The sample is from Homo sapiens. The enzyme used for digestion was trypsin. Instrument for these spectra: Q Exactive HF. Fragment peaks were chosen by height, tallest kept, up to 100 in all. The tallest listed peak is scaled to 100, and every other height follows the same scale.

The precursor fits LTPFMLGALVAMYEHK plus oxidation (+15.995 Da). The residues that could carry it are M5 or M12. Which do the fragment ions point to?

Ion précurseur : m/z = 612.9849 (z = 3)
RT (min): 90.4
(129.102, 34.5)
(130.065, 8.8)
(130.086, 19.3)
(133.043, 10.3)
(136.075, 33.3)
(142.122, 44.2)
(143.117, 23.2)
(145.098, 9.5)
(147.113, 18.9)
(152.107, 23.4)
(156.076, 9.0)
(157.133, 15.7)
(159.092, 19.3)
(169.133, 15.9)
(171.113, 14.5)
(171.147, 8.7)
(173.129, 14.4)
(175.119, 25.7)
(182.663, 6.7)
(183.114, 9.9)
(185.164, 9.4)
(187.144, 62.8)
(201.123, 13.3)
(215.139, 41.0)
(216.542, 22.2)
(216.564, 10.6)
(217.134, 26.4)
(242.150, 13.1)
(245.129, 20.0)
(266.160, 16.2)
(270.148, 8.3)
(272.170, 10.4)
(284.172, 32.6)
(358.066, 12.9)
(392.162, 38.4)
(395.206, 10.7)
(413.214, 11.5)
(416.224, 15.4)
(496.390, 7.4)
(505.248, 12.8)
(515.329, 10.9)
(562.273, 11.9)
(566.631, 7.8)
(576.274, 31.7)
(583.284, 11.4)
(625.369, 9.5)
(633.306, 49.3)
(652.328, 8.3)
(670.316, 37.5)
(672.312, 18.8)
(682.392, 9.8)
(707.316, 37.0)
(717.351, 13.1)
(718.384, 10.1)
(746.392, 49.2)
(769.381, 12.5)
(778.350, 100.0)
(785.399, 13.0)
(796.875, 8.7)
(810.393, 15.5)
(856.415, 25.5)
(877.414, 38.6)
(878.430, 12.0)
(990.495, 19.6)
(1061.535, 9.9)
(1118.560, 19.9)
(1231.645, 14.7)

Answer: M5 (LTPFM[Oxidation]LGALVAMYEHK). The ions y5 at 707.316, y6 at 778.350 and y7 at 877.414 fit M5 and not M12.

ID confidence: almost certain, 99%
Fragment annotation: [(129.102, "y1-H2O"), (130.086, "y1-NH3"), (136.075, "imm(Y)"), (147.113, "y1"), (187.144, "a2"), (215.139, "b2"), (242.150, "int(LGA)"), (266.160, "y2-H2O"), (284.172, "y2"), (392.162, "int(PFM[Oxidation])"), (395.206, "y3-H2O"), (413.214, "y3"), (505.248, "int(PFM[Oxidation]L)"), (576.274, "y4"), (633.306, "int(PFM[Oxidation]LGA)"), (707.316, "y5"), (778.350, "y6"), (877.414, "y7"), (990.495, "y8"), (1061.535, "y9"), (1118.560, "y10"), (1231.645, "y11")]